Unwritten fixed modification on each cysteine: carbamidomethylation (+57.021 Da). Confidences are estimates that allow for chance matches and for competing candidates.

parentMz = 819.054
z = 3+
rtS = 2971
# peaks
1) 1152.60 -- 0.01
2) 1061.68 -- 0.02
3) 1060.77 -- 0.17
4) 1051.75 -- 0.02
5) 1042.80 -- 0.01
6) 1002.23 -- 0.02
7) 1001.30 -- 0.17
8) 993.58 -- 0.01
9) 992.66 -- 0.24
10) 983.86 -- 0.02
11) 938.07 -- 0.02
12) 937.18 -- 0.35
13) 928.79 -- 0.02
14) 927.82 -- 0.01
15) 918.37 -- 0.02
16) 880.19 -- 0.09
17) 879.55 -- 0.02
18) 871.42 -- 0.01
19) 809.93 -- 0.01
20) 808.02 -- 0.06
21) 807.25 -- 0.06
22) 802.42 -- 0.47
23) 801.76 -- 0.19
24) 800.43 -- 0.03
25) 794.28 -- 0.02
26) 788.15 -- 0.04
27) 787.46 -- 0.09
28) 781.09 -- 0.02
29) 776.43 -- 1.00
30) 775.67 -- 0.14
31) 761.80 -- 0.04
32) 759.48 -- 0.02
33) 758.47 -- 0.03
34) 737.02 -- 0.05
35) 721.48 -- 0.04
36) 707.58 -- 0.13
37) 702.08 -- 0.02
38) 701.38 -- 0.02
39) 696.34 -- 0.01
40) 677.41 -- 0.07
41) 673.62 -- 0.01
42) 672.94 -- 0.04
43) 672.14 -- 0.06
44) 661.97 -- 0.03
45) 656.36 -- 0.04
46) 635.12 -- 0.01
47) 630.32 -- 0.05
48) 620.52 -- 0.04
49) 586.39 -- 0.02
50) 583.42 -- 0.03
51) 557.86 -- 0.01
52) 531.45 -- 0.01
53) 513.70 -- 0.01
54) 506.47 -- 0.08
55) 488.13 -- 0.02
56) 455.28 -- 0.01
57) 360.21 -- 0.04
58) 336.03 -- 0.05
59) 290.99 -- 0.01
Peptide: EPLNEISAGELNERNENGNGGNK
Chance of being right: 90%
PTMs: none | Chemical formula: C98H159N33O41 | Calculated mass: 2454.1371 Da | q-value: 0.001 | Source protein: Glycerophosphocholine phosphodiesterase GDE1 (GDE1, Q02979) | Residues whose order the peaks leave open: P2-N4, S7-A8, G9-K23
Peaks accounted for:
y15²⁺: 801.76
y17²⁺: 880.19
y18²⁺: 937.18
y19²⁺: 1001.30
y22³⁺: 776.43
b5: 583.42
y19-H2O²⁺: 992.66
b20-H2O²⁺: 1060.77

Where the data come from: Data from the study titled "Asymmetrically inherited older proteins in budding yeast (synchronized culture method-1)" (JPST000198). The sample was taken from Saccharomyces cerevisiae. Recorded for this sample: material: mother cells; treatment: alpha-factor synchronization; time: one cell cycle after G1 release; fraction: fraction 1. The proteins were cleaved with trypsin. Instrument = LTQ Orbitrap. Expect fragment mass errors of up to 0.5 m/z.